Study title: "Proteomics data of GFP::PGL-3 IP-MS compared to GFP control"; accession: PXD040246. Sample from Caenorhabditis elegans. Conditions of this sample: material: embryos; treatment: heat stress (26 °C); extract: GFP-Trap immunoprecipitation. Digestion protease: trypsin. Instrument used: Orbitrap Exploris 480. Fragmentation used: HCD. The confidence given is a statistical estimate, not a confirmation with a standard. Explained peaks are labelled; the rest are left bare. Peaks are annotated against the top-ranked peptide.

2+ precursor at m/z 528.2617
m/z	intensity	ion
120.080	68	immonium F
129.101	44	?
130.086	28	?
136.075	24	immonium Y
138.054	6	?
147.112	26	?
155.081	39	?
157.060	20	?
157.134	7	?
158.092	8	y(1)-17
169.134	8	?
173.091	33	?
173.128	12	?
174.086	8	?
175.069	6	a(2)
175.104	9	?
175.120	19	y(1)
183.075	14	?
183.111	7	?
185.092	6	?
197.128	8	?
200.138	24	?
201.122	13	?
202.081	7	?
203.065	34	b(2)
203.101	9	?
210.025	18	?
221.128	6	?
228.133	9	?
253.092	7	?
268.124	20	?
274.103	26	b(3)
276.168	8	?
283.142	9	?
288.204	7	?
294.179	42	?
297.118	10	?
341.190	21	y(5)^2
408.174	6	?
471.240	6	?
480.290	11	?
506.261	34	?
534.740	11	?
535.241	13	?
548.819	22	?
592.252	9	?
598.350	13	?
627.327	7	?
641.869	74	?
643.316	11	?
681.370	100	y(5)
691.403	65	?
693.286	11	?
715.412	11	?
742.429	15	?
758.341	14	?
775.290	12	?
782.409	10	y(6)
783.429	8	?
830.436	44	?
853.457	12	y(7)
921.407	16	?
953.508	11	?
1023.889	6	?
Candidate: SDATPVFYR (90%)
Mods: none; Monoisotopic mass: 1054.5084 Da; Matched intensity: 27%; Cleavages seen: 4 of 8; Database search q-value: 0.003; Protein: Small ribosomal subunit protein uS7m (mrps-7, Q95Q11); Residues: 59-67; Species: Caenorhabditis elegans; Observed mass: 1054.509 Da; Stretches of unproven order: S1-D2, P5-Y8